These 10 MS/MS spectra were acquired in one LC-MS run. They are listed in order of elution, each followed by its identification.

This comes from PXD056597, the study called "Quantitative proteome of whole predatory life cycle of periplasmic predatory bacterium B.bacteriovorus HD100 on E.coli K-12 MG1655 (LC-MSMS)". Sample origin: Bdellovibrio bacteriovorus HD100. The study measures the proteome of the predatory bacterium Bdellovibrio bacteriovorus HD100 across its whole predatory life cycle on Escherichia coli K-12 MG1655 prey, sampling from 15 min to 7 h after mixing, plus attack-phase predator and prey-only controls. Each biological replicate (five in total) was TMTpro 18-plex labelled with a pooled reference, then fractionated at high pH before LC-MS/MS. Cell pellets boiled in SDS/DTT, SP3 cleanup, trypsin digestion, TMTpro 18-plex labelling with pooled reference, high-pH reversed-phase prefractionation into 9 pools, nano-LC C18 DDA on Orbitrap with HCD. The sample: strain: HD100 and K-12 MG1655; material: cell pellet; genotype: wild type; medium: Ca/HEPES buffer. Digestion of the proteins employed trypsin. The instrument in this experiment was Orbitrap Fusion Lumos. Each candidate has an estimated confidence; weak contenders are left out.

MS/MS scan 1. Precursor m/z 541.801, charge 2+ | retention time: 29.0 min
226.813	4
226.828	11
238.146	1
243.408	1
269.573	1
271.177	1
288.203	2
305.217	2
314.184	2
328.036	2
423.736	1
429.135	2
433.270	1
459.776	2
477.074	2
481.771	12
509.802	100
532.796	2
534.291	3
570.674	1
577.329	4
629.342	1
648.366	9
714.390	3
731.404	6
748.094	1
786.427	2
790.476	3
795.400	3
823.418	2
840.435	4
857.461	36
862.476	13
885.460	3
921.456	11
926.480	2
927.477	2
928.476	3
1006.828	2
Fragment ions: 271.18 y2-NH3; 288.20 y2; 305.22 cleaved tag; 433.27 b2; 509.80 parent-CH4SO^2; 532.80 parent-H2O^2; 577.33 b4; 648.37 b5; 731.40 b6-CH4SO; 795.40 b6
Assignment: (tmtpro)-GASGAM(ox)IR, high
Modified residues: a TMTpro tag on the N-terminus and oxidation on M6; Intensity explained: 49%; Protein: Probable cytosol aminopeptidase (pepA, Q6MH10); Species: Bdellovibrio bacteriovorus; Neutral mass: 1081.587 Da

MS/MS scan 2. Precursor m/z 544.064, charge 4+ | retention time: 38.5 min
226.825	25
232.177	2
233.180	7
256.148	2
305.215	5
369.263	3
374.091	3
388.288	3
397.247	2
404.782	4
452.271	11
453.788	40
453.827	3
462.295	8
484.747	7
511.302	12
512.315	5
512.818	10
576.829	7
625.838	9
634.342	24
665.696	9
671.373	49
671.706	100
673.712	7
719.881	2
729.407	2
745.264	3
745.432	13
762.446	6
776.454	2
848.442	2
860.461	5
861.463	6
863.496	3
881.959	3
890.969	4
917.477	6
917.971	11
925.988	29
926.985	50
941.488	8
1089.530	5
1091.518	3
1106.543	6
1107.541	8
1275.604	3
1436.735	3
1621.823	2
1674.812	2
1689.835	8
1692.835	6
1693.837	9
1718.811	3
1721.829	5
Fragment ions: 305.22 cleaved tag; 369.26 b1^2; 397.25 y4^2; 404.78 b2^2; 453.79 y5^2; 462.30 b3^2; 511.30 y6^2; 576.83 b5^2; 625.84 y8^2; 634.34 b6^2; 776.45 y4-NH3; 1436.74 y10
Assignment: (tmtpro)-K(tmtpro)ADNDDLGK(tmtpro)ER, very high
Modified residues: a TMTpro tag on the N-terminus, a TMTpro tag on K1 and a TMTpro tag on K9; Intensity explained: 21%; Protein: Uncharacterized protein (Bd3154, Q6MIK1); Species: Bdellovibrio bacteriovorus; Neutral mass: 2172.227 Da

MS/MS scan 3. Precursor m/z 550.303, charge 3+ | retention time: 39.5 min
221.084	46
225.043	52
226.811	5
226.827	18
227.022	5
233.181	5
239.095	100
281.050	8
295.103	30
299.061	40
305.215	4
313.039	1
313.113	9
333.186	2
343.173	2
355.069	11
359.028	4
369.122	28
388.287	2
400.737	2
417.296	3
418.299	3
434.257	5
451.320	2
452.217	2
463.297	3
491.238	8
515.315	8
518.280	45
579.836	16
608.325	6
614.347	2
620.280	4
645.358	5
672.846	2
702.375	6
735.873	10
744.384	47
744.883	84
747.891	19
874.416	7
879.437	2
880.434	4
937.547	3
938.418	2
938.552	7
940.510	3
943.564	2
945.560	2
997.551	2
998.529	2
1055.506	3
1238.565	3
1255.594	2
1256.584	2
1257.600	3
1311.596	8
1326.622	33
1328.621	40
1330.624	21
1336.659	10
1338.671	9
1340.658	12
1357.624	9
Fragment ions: 305.22 cleaved tag; 343.17 y3-NH3; 434.26 b1; 491.24 y4; 515.32 b3^2; 518.28 y6-NH3^2; 579.84 b4^2; 608.33 y7^2; 620.28 y5; 645.36 b5^2; 702.38 b6^2
Assignment: (tmtpro)-EYK(tmtpro)EMNAR, high
Modified residues: a TMTpro tag on the N-terminus and a TMTpro tag on K3; Intensity explained: 13%; Protein: Phospholipase D family protein (Bd1516, Q6MMV7); Species: Bdellovibrio bacteriovorus; Neutral mass: 1647.887 Da

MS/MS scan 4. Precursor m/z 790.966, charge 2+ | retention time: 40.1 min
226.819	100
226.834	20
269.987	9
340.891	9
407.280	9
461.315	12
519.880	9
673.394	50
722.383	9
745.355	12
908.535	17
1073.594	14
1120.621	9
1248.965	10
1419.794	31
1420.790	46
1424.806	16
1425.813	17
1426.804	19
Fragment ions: 461.32 b1; 673.39 b3; 908.54 y6; 1073.59 b7; 1120.62 y8
Assignment: (tmtpro)-RPDGTLEGK(tmtpro), high
Modified residues: a TMTpro tag on the N-terminus and a TMTpro tag on K9; Intensity explained: 24%; Neutral mass: 1579.917 Da

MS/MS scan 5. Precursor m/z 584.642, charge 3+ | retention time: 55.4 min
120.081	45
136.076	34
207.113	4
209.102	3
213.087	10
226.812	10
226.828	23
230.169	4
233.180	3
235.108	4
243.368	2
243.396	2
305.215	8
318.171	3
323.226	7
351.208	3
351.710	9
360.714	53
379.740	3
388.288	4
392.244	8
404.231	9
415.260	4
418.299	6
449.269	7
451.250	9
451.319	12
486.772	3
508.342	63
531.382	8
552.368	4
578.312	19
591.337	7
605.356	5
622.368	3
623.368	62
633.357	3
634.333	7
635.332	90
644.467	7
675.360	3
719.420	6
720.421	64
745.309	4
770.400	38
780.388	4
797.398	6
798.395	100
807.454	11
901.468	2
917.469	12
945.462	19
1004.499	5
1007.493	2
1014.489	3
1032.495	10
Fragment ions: 120.08 Imm-F; 136.08 Imm-Y; 207.11 internal FS-CO; 213.09 internal PD; 235.11 internal FS; 305.22 cleaved tag; 351.71 y4-H2O^2; 360.71 y4^2; 392.24 b1; 404.23 y5^2; 449.27 b2; 451.32 y1; 508.34 y2; 578.31 b3; 605.36 y3-H2O; 623.37 y3; 635.33 b4; 720.42 y4; 770.40 a5; 780.39 b5-H2O; 798.40 b5; 807.45 y5; 917.47 a6; 945.46 b6; 1004.50 a7; 1014.49 b7-H2O; 1032.50 b7
Assignment: (tmtpro)-SGEGYFSPDGK(tmtpro), very high
Modified residues: a TMTpro tag on the N-terminus and a TMTpro tag on K11; Intensity explained: 83%; Protein: Component of the Tol biopolymer transport system (Bd2053, Q6MLF8); Species: Bdellovibrio bacteriovorus; Neutral mass: 1750.904 Da

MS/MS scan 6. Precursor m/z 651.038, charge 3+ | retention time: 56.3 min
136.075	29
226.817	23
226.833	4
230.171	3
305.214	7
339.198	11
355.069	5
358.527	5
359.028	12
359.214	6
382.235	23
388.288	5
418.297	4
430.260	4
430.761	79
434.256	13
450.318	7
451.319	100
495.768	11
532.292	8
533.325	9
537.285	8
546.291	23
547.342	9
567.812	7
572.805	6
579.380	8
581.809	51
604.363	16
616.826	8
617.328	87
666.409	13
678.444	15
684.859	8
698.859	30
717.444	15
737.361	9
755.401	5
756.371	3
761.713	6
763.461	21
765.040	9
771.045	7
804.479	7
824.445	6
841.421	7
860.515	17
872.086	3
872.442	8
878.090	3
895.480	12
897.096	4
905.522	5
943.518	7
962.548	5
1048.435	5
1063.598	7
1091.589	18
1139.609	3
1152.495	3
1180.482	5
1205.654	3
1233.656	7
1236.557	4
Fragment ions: 305.21 cleaved tag; 382.24 y4^2; 430.76 y5^2; 434.26 b1; 451.32 y1; 547.34 b2; 579.38 y2; 604.36 b3; 666.41 y3; 717.44 b4; 763.46 y4; 804.48 b5; 860.52 y5; 905.52 b6; 962.55 b7; 1063.60 a8; 1091.59 b8
Assignment: (tmtpro)-EIGLSTGEPPSQK(tmtpro), very high
Modified residues: a TMTpro tag on the N-terminus and a TMTpro tag on K13; Intensity explained: 41%; Protein: Flagellum-specific ATP synthase (fliI, Q6MHY3); Species: Bdellovibrio bacteriovorus; Neutral mass: 1950.092 Da

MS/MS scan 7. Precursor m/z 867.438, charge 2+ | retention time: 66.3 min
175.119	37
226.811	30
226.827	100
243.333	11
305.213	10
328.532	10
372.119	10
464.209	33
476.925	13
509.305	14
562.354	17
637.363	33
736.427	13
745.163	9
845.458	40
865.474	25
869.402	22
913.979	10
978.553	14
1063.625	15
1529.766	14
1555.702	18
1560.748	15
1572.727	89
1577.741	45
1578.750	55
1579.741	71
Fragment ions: 175.12 y1; 305.21 cleaved tag; 464.21 y4; 509.31 b2; 637.36 b3; 736.43 b4; 865.47 b5; 869.40 y7; 978.55 b6
Assignment: (tmtpro)-GFQVELYESSDR, very high
Modified residues: a TMTpro tag on the N-terminus; Intensity explained: 26%; Protein: HemG protein (hemG, Q6MHT4); Species: Bdellovibrio bacteriovorus; Neutral mass: 1732.861 Da

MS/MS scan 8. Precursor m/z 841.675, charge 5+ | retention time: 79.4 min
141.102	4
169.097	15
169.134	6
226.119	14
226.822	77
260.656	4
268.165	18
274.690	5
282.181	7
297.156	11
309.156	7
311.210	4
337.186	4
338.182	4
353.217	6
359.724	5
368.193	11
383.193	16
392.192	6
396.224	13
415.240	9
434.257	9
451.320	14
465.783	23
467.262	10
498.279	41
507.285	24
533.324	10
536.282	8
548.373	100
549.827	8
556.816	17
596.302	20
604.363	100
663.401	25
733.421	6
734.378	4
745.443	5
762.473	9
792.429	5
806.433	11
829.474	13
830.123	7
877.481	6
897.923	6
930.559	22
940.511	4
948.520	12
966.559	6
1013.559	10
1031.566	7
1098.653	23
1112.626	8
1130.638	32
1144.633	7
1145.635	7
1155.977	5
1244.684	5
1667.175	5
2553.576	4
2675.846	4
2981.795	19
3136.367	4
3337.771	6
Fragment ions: 141.10 internal AP-CO; 169.10 internal AP; 226.12 internal PQ; 268.17 internal VAP; 274.69 y2^2; 282.18 internal PIA; 297.16 internal APQ; 337.19 internal APAP; 353.22 internal PIAA; 368.19 internal PAQA; 383.19 internal PAVD; 396.22 internal VAPQ; 434.26 b1; 451.32 y1; 465.78 y6^2; 467.26 internal PAVQA; 533.32 b2; 536.28 internal PAQAPA; 548.37 y2; 549.83 y8^2; 596.30 internal PAVQAE; 604.36 b3; 663.40 y3; 733.42 y12^2; 745.44 y4-NH3; 762.47 y4; 829.47 b5; 930.56 y6; 1013.56 b7-H2O; 1031.57 b7; 1098.65 y8; 1112.63 b8-H2O; 1130.64 b8
Assignment: (tmtpro)-EVAPQTTVPAVQAEPIAAPVPVAPTPAQAPAPAVDPK(tmtpro), high
Modified residues: a TMTpro tag on the N-terminus and a TMTpro tag on K37; Intensity explained: 64%; Protein: Outer membrane protein beta-barrel domain-containing protein (Bd3226, Q6MID6); Species: Bdellovibrio bacteriovorus; Neutral mass: 4203.339 Da

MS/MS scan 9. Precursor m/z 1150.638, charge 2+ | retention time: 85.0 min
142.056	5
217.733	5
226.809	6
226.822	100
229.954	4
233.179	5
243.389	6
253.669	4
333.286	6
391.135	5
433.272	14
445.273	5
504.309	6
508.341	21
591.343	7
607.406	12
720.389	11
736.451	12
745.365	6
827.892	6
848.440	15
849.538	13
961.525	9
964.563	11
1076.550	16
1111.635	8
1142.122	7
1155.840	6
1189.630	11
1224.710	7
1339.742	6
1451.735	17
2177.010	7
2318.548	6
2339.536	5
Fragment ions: 433.27 b1; 504.31 b2; 508.34 y2; 591.34 b3; 607.41 y3; 720.39 b4; 736.45 y4; 848.44 b5; 849.54 y5; 961.53 b6; 964.56 y6; 1076.55 b7; 1111.64 y7; 1142.12 parent-NH3^2; 1189.63 b8; 1224.71 y8; 1339.74 y9; 1451.74 b10
Assignment: (tmtpro)-QASEQIDLFDIEVGK(tmtpro), very high
Modified residues: a TMTpro tag on the N-terminus and a TMTpro tag on K15; Intensity explained: 52%; Protein: Putative arginase (Bd0356, Q6MQV0); Species: Bdellovibrio bacteriovorus; Neutral mass: 2299.261 Da

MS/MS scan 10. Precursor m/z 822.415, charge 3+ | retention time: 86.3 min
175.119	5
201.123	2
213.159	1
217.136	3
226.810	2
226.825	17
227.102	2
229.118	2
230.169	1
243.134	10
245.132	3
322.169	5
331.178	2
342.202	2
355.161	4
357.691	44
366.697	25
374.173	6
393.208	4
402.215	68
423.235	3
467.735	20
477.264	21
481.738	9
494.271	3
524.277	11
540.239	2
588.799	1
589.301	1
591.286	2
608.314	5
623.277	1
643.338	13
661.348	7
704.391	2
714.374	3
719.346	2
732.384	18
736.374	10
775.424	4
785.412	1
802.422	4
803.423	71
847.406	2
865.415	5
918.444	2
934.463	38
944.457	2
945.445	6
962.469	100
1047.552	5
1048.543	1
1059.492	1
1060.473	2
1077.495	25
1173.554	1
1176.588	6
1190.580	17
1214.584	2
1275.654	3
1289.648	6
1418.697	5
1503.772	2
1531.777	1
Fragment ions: 175.12 y1; 201.12 internal EV-CO; 213.16 internal VL; 217.14 internal ML-CO; 227.10 internal PE; 229.12 internal EV; 243.13 internal LE; 245.13 internal ML; 342.20 internal LEV; 355.16 internal PEQ; 374.17 internal MLE; 423.24 y3; 477.26 b2; 481.74 y8^2; 494.27 y4; 540.24 internal PEQNA; 591.29 y5-NH3; 608.31 y5; 643.34 b4-H2O; 661.35 b4; 704.39 a5; 714.37 b5-H2O; 719.35 y6-NH3; 732.38 b5; 736.37 y6; 775.42 a6; 785.41 b6-H2O; 803.42 b6; 847.41 y7-H2O; 865.42 y7; 934.46 b7; 944.46 y8-H2O; 945.45 y8-NH3; 962.47 y8; 1047.55 b8; 1059.49 y9-H2O; 1060.47 y9-NH3; 1077.50 y9; 1173.55 y10-NH3; 1176.59 b9; 1190.58 y10; 1275.65 b10; 1289.65 y11; 1418.70 y12; 1503.77 b12; 1531.78 y13
Assignment: (tmtpro)-GDPSAAMLEVLDPEQNATFR, very high
Modified residues: a TMTpro tag on the N-terminus; Intensity explained: 68%; Protein: Lon protease 2 (lon2, Q6MGP8); Species: Bdellovibrio bacteriovorus; Neutral mass: 2464.223 Da